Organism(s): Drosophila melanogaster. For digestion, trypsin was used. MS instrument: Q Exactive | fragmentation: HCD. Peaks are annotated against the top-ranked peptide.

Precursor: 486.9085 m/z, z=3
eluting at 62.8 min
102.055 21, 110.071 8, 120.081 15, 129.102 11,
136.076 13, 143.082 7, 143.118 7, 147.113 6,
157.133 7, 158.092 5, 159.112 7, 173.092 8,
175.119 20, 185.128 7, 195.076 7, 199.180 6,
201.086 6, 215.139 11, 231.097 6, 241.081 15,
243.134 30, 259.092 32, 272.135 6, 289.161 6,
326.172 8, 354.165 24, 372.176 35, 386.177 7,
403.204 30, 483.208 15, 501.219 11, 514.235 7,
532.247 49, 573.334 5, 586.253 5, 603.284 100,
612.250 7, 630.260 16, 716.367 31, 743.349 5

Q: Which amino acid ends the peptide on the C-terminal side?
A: R = arginine.

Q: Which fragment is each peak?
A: 102.055 = a1, 157.133 = internal LA-CO, 158.092 = y1-NH3, 173.092 = internal AE-CO, 175.119 = y1, 185.128 = internal LA, 201.086 = internal AE, 215.139 = internal EL-CO, 231.097 = a2, 241.081 = b2-H2O, 243.134 = internal EL, 259.092 = b2, 272.135 = y2-NH3, 289.161 = y2, 354.165 = b3-H2O, 372.176 = b3, 386.177 = y3-NH3, 403.204 = y3, 483.208 = b4-H2O, 501.219 = b4, 514.235 = y4-H2O, 532.247 = y4, 586.253 = y5-NH3, 603.284 = y5, 612.250 = b5-H2O, 630.260 = b5, 716.367 = y6, 743.349 = b6

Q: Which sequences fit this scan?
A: EELEEILAENNR
Estimated confidence: 99%

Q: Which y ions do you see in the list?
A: y1, y2, y3, y4, y5 and y6.

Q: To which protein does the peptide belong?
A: Arginine and glutamate-rich protein 1 (Arglu1, Q9VL63), residues 215 to 226.

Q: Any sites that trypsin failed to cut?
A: No site was missed.

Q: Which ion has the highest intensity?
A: For m/z 603.284, the assignment is y5: the last 5 residues (AENNR), charge 1+.